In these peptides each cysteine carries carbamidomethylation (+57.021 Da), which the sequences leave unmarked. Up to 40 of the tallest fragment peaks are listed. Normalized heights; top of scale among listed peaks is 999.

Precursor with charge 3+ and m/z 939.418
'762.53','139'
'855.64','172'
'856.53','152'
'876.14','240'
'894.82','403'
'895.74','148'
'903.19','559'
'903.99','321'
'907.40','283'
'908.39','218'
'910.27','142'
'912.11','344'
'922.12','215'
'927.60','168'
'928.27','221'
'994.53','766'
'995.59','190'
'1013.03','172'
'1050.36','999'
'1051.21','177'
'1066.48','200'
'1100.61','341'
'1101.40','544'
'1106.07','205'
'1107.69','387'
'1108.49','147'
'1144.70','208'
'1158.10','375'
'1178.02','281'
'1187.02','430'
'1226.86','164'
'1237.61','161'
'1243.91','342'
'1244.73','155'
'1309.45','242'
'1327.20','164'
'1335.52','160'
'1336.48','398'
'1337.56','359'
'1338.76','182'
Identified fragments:
907.40 y8
994.53 y9
1107.69 y10
876.14 y16^2+
1050.36 y19^2+
1100.61 y20^2+
1158.10 y21^2+
1187.02 y22^2+
1243.91 y23^2+
1066.48 b10
855.64 b16^2+
912.11 b17^2+
1013.03 b19^2+
1226.86 b23^2+
1335.52 b25^2+
995.59 y9 iso1
Peptide: SNENGDTPNHPMGQTELSDGQLEAFK (firm)
Modifications: none | Calculated monoisotopic mass: 2815.2355 Da | Intensity explained: 48% | Cleavages seen: 12 of 25

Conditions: Source species: Arabidopsis thaliana. Experimental condition: material: leaf; time: 6 weeks after germination; medium: soil, short-day; extract: Strep-Tactin XT affinity pull-down eluate. The proteins underwent trypsin digestion. Fragmentation by CID; spectra measured on Q Exactive HF. Low-resolution MS/MS; allow 0.5 m/z on fragment masses.